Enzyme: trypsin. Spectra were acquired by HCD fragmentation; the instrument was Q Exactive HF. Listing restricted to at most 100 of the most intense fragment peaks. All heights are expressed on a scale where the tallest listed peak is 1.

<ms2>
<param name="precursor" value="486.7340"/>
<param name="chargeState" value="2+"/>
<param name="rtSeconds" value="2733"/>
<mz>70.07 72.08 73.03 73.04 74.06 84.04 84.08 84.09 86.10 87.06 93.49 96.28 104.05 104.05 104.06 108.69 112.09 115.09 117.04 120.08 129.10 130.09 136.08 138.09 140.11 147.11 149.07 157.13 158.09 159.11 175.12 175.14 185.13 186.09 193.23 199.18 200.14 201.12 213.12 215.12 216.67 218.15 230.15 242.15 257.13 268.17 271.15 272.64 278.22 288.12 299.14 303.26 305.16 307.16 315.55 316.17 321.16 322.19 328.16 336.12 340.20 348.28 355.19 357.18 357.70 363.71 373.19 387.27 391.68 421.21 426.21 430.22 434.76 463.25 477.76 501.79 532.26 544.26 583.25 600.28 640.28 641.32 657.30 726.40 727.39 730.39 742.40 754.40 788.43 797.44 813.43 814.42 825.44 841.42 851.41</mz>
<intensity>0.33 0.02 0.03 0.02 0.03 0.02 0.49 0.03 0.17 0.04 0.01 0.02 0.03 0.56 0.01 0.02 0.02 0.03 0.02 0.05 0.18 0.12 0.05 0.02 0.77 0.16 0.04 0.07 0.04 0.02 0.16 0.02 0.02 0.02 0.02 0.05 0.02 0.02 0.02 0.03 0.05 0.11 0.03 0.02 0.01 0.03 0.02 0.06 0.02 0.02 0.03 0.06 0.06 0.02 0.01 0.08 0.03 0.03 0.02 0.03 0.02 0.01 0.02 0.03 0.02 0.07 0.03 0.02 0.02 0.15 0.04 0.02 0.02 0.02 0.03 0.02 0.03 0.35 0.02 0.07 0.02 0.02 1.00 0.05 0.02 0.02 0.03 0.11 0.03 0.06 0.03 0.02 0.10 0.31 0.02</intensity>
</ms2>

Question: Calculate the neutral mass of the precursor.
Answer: Applying (m/z − 1.00728) × 2 yields 971.453 Da.

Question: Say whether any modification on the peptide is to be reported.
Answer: Yes, the peptide bears propionylation on K2.

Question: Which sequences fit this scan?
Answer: MK(+56.03)GDYFR
Match probability: 0.90

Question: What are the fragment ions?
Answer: 657.30 [y5], 104.05 [immonium M], 841.42 [y6], 175.12 [y1], 421.21 [y6²⁺], 316.17 [b2], 600.28 [y4], 305.16 [y2-NH3], 136.08 [immonium Y], 120.08 [immonium F], 158.09 [y1-NH3], 336.12 [int. GDY], 299.14 [b2-NH3], 357.18 [int. K(+56.03)GD], 373.19 [b3], 322.19 [y2], 112.09 [immonium R-NH3], 640.28 [y5-NH3], 583.25 [y4-NH3]

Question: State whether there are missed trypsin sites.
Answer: No.

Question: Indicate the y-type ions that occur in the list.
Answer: y1, y2, y4, y5 and y6.

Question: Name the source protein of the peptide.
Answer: 14-3-3 protein beta/alpha (YWHAB, P31946), residues 123 to 129; number of other genes with the same peptide: 1.